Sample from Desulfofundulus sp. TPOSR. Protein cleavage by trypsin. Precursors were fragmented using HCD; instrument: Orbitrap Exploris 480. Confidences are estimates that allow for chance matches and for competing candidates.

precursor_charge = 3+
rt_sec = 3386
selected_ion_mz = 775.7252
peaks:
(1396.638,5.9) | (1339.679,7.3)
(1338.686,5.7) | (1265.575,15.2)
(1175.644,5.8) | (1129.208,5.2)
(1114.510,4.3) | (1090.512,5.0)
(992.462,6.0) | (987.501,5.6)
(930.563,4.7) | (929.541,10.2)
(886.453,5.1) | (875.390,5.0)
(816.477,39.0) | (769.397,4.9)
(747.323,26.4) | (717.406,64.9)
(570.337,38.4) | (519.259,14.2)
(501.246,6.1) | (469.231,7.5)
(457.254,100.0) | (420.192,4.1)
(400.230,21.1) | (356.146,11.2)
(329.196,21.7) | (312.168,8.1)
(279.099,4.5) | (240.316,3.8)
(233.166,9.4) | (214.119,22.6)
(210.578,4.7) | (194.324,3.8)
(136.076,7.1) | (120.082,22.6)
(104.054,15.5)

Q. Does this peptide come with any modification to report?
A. Nope.

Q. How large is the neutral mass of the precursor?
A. Multiplying (m/z − 1.00728) by 3 gives a neutral mass of 2324.154 Da.

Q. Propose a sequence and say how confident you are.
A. VNFSAPEEIYDMLVFIGAPGR - 0.99

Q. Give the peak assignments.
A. 329.196 y3 | 400.230 y4 | 457.254 y5 | 570.337 y6 | 717.406 y7 | 816.477 y8 | 1175.644 y11 | 1338.686 y12 | 214.119 b2 | 519.259 b5 | 1265.575 b11 | 312.168 y3-NH3 | 501.246 b5-H2O | 279.099 int. YD | 356.146 int. PEE | 420.192 int. NFSA | 469.231 int. PEEI | 747.323 int. PEEIYD | 104.054 imm. M | 120.082 imm. F | 136.076 imm. Y | 1339.679 y12 isotope

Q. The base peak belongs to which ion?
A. That peak, m/z 457.254, is y5: the last 5 residues (GAPGR), charge 1+.

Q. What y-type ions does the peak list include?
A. y3, y4, y5, y6, y7, y8, y11 and y12.

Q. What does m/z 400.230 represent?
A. The identity of the m/z 400.230 peak is y4: the last 4 residues (APGR), charge 1+.

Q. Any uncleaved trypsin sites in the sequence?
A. None present.